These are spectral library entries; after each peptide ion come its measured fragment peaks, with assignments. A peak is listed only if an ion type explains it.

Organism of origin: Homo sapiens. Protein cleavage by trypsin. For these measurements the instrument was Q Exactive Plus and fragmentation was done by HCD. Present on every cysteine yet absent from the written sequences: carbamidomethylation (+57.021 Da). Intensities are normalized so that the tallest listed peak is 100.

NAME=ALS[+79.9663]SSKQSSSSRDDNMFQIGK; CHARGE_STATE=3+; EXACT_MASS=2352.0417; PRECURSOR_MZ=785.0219
mz	int	annotation
101.071	15	imm Q
104.053	7	imm M
120.081	41	imm F
129.102	78	y1-H2O
130.086	23	y1-NH3
147.113	31	y1
157.133	40	a2
185.128	17	b2
186.123	24	y2-H2O
187.107	7	y2-NH3
204.134	100	y2
216.134	6	SK internal
254.149	41	b3-H3PO4
276.134	8	FQ internal
317.218	44	y3
341.181	7	b4-H3PO4
445.278	6	y4
709.824	7	b14-H3PO4^2
752.361	50	prec-H3PO4^3
766.852	15	b15-H3PO4^2
832.368	20	b16-H3PO4^2
837.429	7	y7
841.873	10	y15-NH3^2
850.390	14	y15^2
905.903	18	b17-H3PO4^2
957.949	6	y17^2
969.935	22	b18-H3PO4^2
1001.467	11	y18^2
1035.972	5	y19-H3PO4^2
$$$$
Chance of being right: 0.95

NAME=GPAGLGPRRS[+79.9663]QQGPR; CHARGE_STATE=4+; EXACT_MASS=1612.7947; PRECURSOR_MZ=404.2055
mz	int	annotation
101.071	5	imm Q
112.087	14	imm R-NH3
127.087	100	a2
155.081	41	b2
175.119	33	y1
272.171	21	y2
329.192	19	y3
389.950	11	y14^4
457.253	5	y4
463.567	16	y12^3
463.903	17	y12^3 iso1
487.247	30	y13^3
560.811	9	y10-H3PO4^2
654.333	5	y6-H3PO4
$$$$
Chance of being right: 0.99

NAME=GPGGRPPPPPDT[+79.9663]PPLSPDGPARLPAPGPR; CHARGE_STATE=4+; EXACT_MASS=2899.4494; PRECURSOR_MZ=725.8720
mz	int	annotation
112.087	5	imm R-NH3
127.087	8	a2
155.081	6	b2
167.117	5	PP-CO internal
173.128	6	LS-CO internal
175.119	11	y1
183.149	7	PL-CO internal
185.091	6	SP internal
195.112	7	PP internal
201.123	10	LS internal
211.143	5	PL internal
261.642	9	b6^2
310.169	72	b7^2
358.695	100	b8^2
407.222	30	b9^2
425.225	15	b5
522.280	10	b6
544.819	86	y11^2
554.780	8	b12-H3PO4^2
565.646	15	y17^3
603.306	7	b13-H3PO4^2
607.306	5	PPLSPD internal
619.328	12	b7
650.858	11	y13^2
694.376	13	y14^2
716.386	10	b8
750.915	9	y15^2
799.444	50	y16^2
847.969	32	y17^2
889.486	16	y18-H3PO4^2
889.989	20	y18-H3PO4^2 iso1
946.991	8	y19-H3PO4^2
995.529	21	y20-H3PO4^2
1025.509	8	b11
1044.042	8	y21-H3PO4^2
1088.627	12	y11
1108.551	13	b12-H3PO4
$$$$
Chance of being right: 0.99